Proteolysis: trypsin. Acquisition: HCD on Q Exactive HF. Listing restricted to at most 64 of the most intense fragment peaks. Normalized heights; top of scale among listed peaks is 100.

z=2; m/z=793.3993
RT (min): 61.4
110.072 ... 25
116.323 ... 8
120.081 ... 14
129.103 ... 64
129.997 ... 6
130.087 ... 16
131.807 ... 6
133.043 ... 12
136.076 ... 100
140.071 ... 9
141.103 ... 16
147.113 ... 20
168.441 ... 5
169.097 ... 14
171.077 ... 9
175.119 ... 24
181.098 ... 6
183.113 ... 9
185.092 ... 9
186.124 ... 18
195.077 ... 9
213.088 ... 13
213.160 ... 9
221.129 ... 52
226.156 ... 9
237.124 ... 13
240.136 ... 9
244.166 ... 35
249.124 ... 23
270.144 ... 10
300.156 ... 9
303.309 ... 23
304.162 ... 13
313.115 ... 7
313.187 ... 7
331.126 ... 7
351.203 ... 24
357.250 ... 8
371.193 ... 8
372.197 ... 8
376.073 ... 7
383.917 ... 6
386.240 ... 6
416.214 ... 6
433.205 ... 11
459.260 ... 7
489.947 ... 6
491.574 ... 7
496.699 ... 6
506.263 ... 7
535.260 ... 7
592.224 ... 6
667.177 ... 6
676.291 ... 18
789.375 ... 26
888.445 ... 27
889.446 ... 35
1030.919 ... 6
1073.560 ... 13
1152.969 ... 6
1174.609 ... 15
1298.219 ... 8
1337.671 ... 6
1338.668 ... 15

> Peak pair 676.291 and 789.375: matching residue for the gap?
Spacing 113.084 -> leucine or isoleucine (L/I), residue mass 113.084.

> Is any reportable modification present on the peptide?
Yes. To be listed: carbamidomethylation on K5.

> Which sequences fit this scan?
TFYTK[+57.0215]VLNEEER, 0.90

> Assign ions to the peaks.
136.076,immonium Y
221.129,a2
888.445,y7
789.375,y6
175.119,y1
249.124,b2
676.291,y5
1174.609,y9
120.081,immonium F
304.162,y2
1073.560,y8
433.205,y3
1337.671,y10
386.240,internal TK[+57.0215]V

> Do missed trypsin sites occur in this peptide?
None were missed.